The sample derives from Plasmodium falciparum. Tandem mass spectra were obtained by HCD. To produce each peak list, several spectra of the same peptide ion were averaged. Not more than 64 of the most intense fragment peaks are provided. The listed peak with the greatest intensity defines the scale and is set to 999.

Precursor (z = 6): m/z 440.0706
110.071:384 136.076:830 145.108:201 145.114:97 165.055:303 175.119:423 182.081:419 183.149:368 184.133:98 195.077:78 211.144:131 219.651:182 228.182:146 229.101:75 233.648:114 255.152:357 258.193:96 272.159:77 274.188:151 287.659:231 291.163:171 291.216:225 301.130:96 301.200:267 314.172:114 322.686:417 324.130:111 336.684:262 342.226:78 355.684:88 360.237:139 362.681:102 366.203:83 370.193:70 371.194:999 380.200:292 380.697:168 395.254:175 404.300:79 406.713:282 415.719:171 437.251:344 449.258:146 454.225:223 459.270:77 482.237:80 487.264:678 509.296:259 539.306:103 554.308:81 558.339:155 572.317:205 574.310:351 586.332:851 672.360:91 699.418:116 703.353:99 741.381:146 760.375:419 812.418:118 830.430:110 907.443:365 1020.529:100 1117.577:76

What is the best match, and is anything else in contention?
[iTRAQ4plex]-IHNYSAVETSK[iTRAQ4plex]PLFGEHYVR 99%

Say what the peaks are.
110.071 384 imm. H
136.076 830 imm. Y
145.108 201 tag ion
145.114 97 unknown
165.055 303 unknown
175.119 423 y1
182.081 419 unknown
183.149 368 int(PL-28)
184.133 98 unknown
195.077 78 unknown
211.144 131 int(PL)
219.651 182 unknown
228.182 146 unknown
229.101 75 unknown
233.648 114 unknown
255.152 357 b3(2+)
258.193 96 b1
272.159 77 unknown
274.188 151 y2
287.659 231 y4(2+)
291.163 171 unknown
291.216 225 unknown
301.130 96 int(HY)
301.200 267 unknown
314.172 114 unknown
322.686 417 unknown
324.130 111 int(GEH)
336.684 262 b4(2+)
342.226 78 int(SK[iTRAQ4plex]-18)
355.684 88 unknown
360.237 139 int(SK[iTRAQ4plex])
362.681 102 unknown
366.203 83 unknown
370.193 70 unknown
371.194 999 b5-18(2+)
380.200 292 b5(2+)
380.697 168 b5(2+) iso1
395.254 175 b2
404.300 79 unknown
406.713 282 b6-18(2+)
415.719 171 b6(2+)
437.251 344 y3
449.258 146 unknown
454.225 223 y7(2+)
459.270 77 unknown
482.237 80 unknown
487.264 678 unknown
509.296 259 b3
539.306 103 unknown
554.308 81 unknown
558.339 155 int(TSK[iTRAQ4plex]P)
572.317 205 unknown
574.310 351 y4
586.332 851 unknown
672.360 91 b4
699.418 116 unknown
703.353 99 y5
741.381 146 b5-18
760.375 419 y6
812.418 118 b6-18
830.430 110 b6
907.443 365 y7
1020.529 100 y8
1117.577 76 y9

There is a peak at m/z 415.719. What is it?
m/z 415.719 corresponds to b6(2+), i.e. the first 6 residues (IHNYSA), charge 2+.

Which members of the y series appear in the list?
y1, y2, y3, y4, y5, y6, y7, y8 and y9.

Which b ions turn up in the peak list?
b1, b2, b3, b4, b5 and b6.